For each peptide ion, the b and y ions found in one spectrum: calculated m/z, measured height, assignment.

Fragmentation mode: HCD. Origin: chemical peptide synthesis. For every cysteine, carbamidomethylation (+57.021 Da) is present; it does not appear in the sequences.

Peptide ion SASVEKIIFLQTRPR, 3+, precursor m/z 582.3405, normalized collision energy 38
159.076 44 b2
175.119 59 y1
246.108 28 b3
272.172 24 y2
459.269 18 y7^2+
515.811 44 y8^2+
572.353 62 y9^2+
636.401 70 y10^2+
659.374 7 b12^2+
700.922 100 y11^2+
793.972 52 y13^2+
917.532 15 y7
1030.616 11 y8

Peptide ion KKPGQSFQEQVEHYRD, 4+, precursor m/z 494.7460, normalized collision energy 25
129.102 26 b2^2+
134.045 11 y1
257.197 8 b2
270.169 5 b5^2+
290.146 5 y2
295.638 14 y4^2+
313.685 7 b6^2+
360.159 9 y5^2+
386.868 7 b10^3+
387.219 17 b7^2+
401.851 10 y9^3+
409.693 10 y6^2+
450.874 19 y10^3+
453.209 16 y3
473.723 17 y7^2+
479.885 12 y11^3+
515.769 17 b9^2+
538.244 57 y8^2+
539.330 7 b5
573.929 68 y14^3+
579.799 22 b10^2+
590.268 30 y4
602.273 100 y9^2+
616.627 35 y15^3+
629.333 16 b11^2+
675.807 68 y10^2+
719.311 84 y5
719.323 84 y11^2+
818.379 14 y6

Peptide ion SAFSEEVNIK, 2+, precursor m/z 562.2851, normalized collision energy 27
147.113 5 y1
159.076 30 b2
260.197 4 y2
306.145 14 b3
374.240 10 y3
393.177 4 b4
409.716 2 y7^2+
473.308 12 y4
483.251 45 y8^2+
518.769 1 y9^2+
522.219 1 b5
602.351 22 y5
651.262 1 b6
731.393 43 y6
750.330 1 b7
818.425 100 y7
864.373 1 b8
965.494 53 y8
977.457 1 b9
1036.531 1 y9